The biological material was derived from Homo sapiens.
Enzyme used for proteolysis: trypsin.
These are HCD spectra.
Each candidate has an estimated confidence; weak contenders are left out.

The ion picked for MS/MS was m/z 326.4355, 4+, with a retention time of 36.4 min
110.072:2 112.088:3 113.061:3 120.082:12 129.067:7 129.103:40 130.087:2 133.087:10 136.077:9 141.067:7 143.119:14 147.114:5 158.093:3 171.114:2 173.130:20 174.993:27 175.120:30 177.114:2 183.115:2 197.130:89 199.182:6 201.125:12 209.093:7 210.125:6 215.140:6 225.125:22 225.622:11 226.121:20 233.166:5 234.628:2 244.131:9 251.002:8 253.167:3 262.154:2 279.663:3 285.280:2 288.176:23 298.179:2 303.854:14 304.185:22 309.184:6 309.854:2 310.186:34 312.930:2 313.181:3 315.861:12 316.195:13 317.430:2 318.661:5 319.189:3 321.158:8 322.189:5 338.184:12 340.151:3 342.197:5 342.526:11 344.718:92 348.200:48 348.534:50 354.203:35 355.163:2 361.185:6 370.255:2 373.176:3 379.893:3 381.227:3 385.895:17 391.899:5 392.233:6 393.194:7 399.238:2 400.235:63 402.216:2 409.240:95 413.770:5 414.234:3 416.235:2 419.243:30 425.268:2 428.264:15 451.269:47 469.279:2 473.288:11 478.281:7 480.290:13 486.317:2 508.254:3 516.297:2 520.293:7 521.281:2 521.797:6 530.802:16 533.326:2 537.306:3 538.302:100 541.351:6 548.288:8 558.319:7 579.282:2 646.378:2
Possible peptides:
* ELDKEIRPFR [99%]
Share of listed intensity explained: 39%
Cleavages seen: 9 of 9
Protein's organism: Homo sapiens
Neutral mass: 1301.713 Da
Stretches of unproven order: none
Marked peaks: {"y1": 175.120, "y2": 322.189, "y3": 419.243, "y3^2": 210.125, "y4^2": 288.176, "y5^2": 344.718, "y6^2": 409.240, "y7^2": 473.288, "y7^3": 315.861, "y8^2": 530.802, "y8^3": 354.203, "y9^3": 391.899, "y1-NH3": 158.093, "y3-NH3": 402.216, "y4-NH3": 558.319, "y4-NH3^2": 279.663, "y6-H2O^2": 400.235, "y8-H2O^2": 521.797, "b2-H2O": 225.125, "b3-H2O": 340.151, "b4-H2O^2": 234.628, "a2": 215.140, "DKE-H2O internal": 355.163, "DKE internal": 373.176, "EIR-H2O internal": 381.227, "EIR internal": 399.238, "R-NH3 immonium": 112.088, "F immonium": 120.082, "y7^3 M+1": 316.195, "y9^3 M+1": 392.233}